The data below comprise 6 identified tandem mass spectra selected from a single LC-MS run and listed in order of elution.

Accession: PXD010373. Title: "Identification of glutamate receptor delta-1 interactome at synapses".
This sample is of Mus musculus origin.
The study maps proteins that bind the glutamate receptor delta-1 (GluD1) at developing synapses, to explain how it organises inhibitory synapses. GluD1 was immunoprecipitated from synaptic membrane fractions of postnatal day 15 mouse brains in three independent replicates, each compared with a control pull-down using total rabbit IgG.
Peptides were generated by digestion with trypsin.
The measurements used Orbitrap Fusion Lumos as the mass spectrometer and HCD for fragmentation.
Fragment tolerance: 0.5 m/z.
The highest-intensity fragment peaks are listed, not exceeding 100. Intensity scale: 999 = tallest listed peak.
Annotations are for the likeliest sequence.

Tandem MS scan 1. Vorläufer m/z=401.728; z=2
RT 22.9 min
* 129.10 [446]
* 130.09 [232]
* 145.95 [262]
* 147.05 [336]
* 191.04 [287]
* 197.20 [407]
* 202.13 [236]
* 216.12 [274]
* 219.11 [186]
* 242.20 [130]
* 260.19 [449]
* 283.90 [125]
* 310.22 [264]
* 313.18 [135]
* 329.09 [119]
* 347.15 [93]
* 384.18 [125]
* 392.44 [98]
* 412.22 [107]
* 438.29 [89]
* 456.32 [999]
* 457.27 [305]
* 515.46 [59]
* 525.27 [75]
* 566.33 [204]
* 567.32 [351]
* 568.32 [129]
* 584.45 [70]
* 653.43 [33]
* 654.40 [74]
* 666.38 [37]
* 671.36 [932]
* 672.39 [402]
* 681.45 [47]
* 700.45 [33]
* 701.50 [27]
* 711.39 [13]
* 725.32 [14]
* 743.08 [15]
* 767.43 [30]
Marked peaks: 147.05 -> y1+; 260.19 -> y2+; 456.32 -> y4+; 584.45 -> y5+; 671.36 -> y6+; 219.11 -> b2+; 347.15 -> b3+; 129.10 -> y1-H2O+; 242.20 -> y2-H2O+; 438.29 -> y4-H2O+; 566.33 -> y5-H2O+; 567.32 -> y5-NH3+; 653.43 -> y6-H2O+; 654.40 -> y6-NH3+; 329.09 -> b3-H2O+; 525.27 -> b5-H2O+; 191.04 -> a2+; 457.27 -> y4+ 13C; 568.32 -> y5-NH3+ 13C; 672.39 -> y6+ 13C
Peptide matches:
  MSQPVLK (confidence 0.99)
PTMs: none
Chemical formula: C35H63N9O10S
Theoretical neutral mass: 801.4419 Da
Explained intensity: 69%
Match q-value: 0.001
Source protein: Rho guanine nucleotide exchange factor 26 (Arhgef26, D3YYY8)
Protein positions: 337-343

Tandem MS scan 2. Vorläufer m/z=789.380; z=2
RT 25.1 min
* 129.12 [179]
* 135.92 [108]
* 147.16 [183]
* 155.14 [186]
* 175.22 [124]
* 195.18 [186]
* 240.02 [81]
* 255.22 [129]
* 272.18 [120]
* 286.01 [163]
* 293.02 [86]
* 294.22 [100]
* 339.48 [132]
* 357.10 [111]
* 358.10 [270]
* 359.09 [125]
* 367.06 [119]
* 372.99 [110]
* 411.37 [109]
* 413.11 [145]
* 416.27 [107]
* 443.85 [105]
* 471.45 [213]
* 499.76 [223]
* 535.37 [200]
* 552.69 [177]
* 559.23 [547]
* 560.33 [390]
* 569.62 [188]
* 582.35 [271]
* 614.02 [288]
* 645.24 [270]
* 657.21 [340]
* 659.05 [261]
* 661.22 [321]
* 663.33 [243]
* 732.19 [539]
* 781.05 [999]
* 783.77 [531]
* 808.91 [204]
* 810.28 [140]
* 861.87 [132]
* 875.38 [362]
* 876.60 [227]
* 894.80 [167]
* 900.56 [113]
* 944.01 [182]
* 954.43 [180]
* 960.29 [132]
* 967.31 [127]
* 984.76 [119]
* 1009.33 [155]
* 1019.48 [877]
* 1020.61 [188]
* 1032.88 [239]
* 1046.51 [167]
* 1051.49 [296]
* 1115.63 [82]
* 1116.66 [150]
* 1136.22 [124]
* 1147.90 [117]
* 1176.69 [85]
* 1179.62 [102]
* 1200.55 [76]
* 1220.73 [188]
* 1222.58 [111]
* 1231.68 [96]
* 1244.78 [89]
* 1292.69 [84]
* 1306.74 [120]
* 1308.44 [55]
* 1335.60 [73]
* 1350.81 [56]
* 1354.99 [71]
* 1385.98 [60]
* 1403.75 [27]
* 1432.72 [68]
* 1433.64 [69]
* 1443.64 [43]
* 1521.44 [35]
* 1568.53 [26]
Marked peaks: 175.22 -> y1+; 272.18 -> y2+; 559.23 -> y5+; 582.35 -> y11++; 1220.73 -> y12+; 358.10 -> b3+; 1019.48 -> b10+; 1306.74 -> b13+; 1403.75 -> b14+; 255.22 -> y2-NH3+; 657.21 -> y6-NH3+; 1020.61 -> b10+ 13C
Peptide matches:
  SNRGSSDSLDSLSPR (confidence 0.90)
PTMs: none
Chemical formula: C61H104N22O27
Theoretical neutral mass: 1576.7441 Da
Explained intensity: 21%
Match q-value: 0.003
Source protein: Neurabin-1 (Ppp1r9a, H3BJD6)
Protein positions: 180-194

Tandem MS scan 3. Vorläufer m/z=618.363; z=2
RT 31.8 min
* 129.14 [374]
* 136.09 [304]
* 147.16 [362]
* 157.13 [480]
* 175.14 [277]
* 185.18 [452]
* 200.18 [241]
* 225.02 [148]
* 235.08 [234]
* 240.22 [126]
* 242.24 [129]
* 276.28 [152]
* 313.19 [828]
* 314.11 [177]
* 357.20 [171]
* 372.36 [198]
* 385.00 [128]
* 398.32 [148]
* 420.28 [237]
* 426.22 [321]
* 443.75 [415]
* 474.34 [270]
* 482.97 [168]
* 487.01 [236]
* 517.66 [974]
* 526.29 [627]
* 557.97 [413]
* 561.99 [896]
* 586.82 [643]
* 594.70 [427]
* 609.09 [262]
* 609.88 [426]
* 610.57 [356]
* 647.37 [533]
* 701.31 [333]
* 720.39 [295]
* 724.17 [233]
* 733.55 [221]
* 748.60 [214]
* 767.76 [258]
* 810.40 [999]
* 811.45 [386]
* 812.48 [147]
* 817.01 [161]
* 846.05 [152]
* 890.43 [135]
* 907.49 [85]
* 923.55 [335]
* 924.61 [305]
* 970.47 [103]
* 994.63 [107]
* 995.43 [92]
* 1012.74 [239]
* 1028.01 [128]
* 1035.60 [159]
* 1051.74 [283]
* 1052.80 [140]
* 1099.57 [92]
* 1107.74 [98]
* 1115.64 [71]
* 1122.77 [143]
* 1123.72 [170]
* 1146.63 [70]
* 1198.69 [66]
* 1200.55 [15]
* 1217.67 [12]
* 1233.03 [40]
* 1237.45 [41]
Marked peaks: 147.16 -> y1+; 647.37 -> y5+; 810.40 -> y6+; 923.55 -> y7+; 1051.74 -> y8+; 526.29 -> y8++; 1122.77 -> y9+; 561.99 -> y9++; 185.18 -> b2+; 313.19 -> b3+; 426.22 -> b4+; 720.39 -> b6+; 129.14 -> y1-H2O+; 157.13 -> a2+; 398.32 -> a4+; 136.09 -> immonium Y; 811.45 -> y6+ 13C; 1052.80 -> y8+ 13C
Peptide matches:
  IAQLYMIQKK (confidence 0.99)
PTMs: none
Chemical formula: C57H98N14O14S
Theoretical neutral mass: 1234.7108 Da
Explained intensity: 43%
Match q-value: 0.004
Source protein: Membrane-associated phosphatidylinositol transfer protein 2 (Pitpnm2, Q6ZPQ6)
Protein positions: 19-28

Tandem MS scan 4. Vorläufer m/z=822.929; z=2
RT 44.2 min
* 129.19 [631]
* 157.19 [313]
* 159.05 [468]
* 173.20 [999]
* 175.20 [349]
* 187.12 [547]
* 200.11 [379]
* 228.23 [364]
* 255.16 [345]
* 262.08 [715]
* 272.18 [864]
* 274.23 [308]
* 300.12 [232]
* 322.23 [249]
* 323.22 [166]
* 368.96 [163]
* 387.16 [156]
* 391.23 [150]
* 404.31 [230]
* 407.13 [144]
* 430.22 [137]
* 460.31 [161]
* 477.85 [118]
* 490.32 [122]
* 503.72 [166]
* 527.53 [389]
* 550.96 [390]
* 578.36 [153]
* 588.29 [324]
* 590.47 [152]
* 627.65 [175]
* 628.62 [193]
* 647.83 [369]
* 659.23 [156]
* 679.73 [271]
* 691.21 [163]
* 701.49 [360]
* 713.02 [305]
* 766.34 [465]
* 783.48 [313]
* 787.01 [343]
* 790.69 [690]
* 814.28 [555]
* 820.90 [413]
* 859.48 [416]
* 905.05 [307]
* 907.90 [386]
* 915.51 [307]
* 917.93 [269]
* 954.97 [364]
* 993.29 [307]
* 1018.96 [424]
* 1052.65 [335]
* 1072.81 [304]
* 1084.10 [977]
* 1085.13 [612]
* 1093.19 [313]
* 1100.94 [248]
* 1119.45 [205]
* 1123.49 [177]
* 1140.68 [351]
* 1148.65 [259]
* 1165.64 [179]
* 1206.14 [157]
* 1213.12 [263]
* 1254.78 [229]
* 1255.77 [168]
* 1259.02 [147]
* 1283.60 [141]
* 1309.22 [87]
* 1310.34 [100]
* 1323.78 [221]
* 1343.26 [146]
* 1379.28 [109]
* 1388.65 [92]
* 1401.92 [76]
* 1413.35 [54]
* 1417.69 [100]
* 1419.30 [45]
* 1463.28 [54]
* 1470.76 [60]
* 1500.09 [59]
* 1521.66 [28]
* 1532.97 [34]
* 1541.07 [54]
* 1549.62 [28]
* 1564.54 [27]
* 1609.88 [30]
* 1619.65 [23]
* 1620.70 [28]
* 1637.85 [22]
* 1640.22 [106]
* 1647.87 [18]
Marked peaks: 175.20 -> y1+; 274.23 -> y2+; 588.29 -> y4+; 701.49 -> y5+; 915.51 -> y7+; 1052.65 -> y8+; 1254.78 -> y10+; 1417.69 -> y11+; 766.34 -> y12++; 228.23 -> b2+; 391.23 -> b3+; 1470.76 -> b12+; 157.19 -> y1-H2O+; 200.11 -> a2+; 460.31 -> y3+ or b4-H2O+; 814.28 -> p-H2O++; 159.05 -> immonium W; 1255.77 -> y10+ 13C
Peptide matches:
  LNYSDHDVIKWVR (confidence 0.99)
PTMs: none
Chemical formula: C75H113N21O21
Theoretical neutral mass: 1643.8420 Da
Explained intensity: 22%
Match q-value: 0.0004
Source protein: AP-2 complex subunit mu (Ap2m1, P84091)
Protein positions: 411-423

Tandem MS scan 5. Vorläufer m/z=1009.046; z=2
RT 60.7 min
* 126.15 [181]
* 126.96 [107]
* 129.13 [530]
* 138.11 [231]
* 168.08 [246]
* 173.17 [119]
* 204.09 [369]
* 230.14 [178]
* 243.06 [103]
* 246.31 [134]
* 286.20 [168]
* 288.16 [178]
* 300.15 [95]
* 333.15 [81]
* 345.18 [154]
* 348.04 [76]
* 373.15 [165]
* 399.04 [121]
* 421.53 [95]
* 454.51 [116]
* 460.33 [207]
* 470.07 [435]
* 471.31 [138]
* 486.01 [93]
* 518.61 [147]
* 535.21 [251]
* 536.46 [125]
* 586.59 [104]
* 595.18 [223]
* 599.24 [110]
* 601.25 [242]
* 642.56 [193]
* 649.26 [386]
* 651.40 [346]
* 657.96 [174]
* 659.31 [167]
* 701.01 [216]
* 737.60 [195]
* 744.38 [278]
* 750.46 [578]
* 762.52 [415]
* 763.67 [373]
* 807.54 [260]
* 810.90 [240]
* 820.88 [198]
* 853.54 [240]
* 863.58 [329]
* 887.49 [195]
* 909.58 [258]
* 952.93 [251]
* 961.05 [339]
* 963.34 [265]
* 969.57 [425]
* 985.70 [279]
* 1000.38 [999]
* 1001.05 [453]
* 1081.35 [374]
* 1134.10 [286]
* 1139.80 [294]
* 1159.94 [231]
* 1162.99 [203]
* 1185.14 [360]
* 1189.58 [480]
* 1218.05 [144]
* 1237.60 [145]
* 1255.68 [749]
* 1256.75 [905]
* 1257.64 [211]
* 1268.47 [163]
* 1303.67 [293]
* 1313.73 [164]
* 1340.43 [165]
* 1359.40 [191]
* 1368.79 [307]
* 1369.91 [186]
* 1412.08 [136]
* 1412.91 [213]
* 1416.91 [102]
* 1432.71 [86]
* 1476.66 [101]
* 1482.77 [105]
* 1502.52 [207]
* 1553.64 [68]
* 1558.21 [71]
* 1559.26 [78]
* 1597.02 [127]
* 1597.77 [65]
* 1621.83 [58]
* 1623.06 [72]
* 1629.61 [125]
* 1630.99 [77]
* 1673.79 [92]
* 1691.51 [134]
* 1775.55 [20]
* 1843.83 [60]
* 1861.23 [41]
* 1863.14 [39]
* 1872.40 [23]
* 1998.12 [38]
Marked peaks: 246.31 -> y2+; 345.18 -> y3+; 460.33 -> y4+; 1255.68 -> y11+; 1368.79 -> y12+; 1597.02 -> y14+; 536.46 -> b4+; 649.26 -> b5+; 762.52 -> b6+; 129.13 -> y1-H2O+; 1237.60 -> y11-H2O+; 744.38 -> b6-H2O+; 1000.38 -> p-H2O++; 1369.91 -> y12+ 13C
Peptide matches:
  EYKDIIPNIEKVDDVVK (confidence 0.90)
PTMs: none
Chemical formula: C91H149N21O30
Theoretical neutral mass: 2016.0779 Da
Explained intensity: 22%
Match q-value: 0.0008
Source protein: Small ribosomal subunit protein uS15m (Mrps15, Q9DC71)
Protein positions: 75-91

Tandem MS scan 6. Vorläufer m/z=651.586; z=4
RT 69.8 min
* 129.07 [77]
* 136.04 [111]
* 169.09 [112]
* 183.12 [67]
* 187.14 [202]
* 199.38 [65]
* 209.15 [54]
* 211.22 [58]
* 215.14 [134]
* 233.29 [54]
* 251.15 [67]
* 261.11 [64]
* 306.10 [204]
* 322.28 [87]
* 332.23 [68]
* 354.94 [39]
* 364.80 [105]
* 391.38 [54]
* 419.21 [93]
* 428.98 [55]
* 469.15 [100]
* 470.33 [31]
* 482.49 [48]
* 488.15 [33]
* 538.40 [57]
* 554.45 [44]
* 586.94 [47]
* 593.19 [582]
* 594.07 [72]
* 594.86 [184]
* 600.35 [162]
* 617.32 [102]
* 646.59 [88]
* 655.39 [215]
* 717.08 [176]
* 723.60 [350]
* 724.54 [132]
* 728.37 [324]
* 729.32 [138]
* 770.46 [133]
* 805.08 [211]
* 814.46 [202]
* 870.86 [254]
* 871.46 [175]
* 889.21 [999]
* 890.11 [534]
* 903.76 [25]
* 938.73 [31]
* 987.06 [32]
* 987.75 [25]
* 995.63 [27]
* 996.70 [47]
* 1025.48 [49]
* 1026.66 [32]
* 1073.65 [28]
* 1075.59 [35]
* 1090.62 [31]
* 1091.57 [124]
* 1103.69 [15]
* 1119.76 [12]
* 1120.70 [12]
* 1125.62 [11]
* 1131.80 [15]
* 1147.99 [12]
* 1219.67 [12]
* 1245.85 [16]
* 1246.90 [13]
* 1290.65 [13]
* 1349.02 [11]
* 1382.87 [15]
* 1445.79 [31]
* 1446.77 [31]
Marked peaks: 1219.67 -> y10+; 1445.79 -> y12+; 723.60 -> y12++; 805.08 -> y13++; 889.21 -> y15++; 593.19 -> y15+++; 938.73 -> y16++; 209.15 -> b2+; 322.28 -> b3+; 469.15 -> b4+; 600.35 -> b5+; 728.37 -> b6+; 364.80 -> b6++; 995.63 -> b9+; 129.07 -> y1-H2O+; 136.04 -> immonium Y; 470.33 -> b4+ 13C; 729.32 -> b6+ 13C; 1446.77 -> y12+ 13C
Peptide matches:
  AHLFMQVPAYPEVFRDGLHTFK (confidence 0.99)
PTMs: none
Chemical formula: C123H179N31O30S
Theoretical neutral mass: 2602.3155 Da
Explained intensity: 44%
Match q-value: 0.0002
Source protein: Pleckstrin homology domain-containing family A member 6 (Plekha6, Q7TQG1)
Protein positions: 577-598